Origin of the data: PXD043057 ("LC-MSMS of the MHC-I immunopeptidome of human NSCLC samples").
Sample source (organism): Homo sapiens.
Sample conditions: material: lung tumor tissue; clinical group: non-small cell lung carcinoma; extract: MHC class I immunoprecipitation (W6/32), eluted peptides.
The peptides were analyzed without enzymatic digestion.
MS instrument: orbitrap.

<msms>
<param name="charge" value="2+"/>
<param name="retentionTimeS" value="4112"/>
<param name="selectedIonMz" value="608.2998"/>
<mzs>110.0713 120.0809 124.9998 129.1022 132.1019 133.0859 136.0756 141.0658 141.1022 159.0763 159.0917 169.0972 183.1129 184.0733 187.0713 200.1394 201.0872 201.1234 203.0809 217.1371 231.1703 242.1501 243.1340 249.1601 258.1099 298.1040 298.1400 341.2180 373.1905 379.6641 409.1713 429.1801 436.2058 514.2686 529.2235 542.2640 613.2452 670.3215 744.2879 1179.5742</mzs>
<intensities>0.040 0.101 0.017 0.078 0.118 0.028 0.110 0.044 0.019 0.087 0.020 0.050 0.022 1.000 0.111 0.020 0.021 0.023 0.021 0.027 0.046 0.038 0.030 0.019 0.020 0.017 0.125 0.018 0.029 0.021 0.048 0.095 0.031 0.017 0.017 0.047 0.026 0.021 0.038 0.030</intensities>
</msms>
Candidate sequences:
  GEEPAEMIQVL (confidence 99%)
PTMs: none; Chemical formula: C52H86N12O19S; Calculated mass: 1214.5853 Da; Mass error: -0.2 ppm; Share of listed intensity explained: 17%; Source protein: Macrophage-capping protein (CAPG, P40121); Protein's organism: Homo sapiens; Observed mass: 1214.585 Da; Stretches of unproven order: G1-E2, E3-E6, I8-Q9
Interpreted peaks:
y(1)	132.1019
y(2)	231.1703
b(2)	187.0713
b(6)	613.2452
b(7)	744.2879
y(3)-H2O	341.2180
b(3)-H2O	298.1040
a(2)	159.0763